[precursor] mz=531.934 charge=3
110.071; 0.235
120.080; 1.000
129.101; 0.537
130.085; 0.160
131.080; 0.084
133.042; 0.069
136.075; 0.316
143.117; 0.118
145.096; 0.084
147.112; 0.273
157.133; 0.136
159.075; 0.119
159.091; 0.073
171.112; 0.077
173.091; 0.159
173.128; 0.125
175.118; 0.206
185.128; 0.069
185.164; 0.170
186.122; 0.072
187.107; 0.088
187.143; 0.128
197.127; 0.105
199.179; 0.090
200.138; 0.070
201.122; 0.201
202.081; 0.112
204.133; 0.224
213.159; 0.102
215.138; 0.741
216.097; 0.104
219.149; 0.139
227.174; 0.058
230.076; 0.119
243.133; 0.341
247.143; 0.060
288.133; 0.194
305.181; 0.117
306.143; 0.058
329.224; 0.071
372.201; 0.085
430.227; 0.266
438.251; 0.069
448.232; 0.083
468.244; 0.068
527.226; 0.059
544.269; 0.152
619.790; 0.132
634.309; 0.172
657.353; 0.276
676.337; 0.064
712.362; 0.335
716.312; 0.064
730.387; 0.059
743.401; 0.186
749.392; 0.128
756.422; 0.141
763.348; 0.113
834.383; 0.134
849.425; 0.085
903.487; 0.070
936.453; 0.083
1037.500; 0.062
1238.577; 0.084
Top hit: IEISNTSHPFYTGK (50%) or LEISNTSHPFYTGK (50%)
The I/L forms fit the peaks equally well.
Measured neutral mass: 1592.780 Da
Explained peaks (first sequence): 110.071 = Imm-H, 120.080 = Imm-F, 129.101 = y1-H2O, 130.085 = y1-NH3, 131.080 = int(TG-CO), 136.075 = Imm-Y, 147.112 = y1, 159.075 = int(TG), 173.128 = int(IS-CO), 186.122 = y2-H2O, 187.107 = y2-NH3, 201.122 = int(IS), 202.081 = int(SN), 204.133 = y2, 215.138 = a2, 216.097 = int(NT), 243.133 = b2, 305.181 = y3, 468.244 = y4, 619.790 = y11^2+, 676.337 = y12^2+, 712.362 = y6, 849.425 = y7, 936.453 = y8, 1037.500 = y9, 1238.577 = y11

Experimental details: Sample details: organism: human gut metagenome; material: feces (ex vivo cultured gut microbiota). Enzymatic digestion was performed using trypsin. Recorded with HCD fragmentation (instrument: Orbitrap Exploris 480).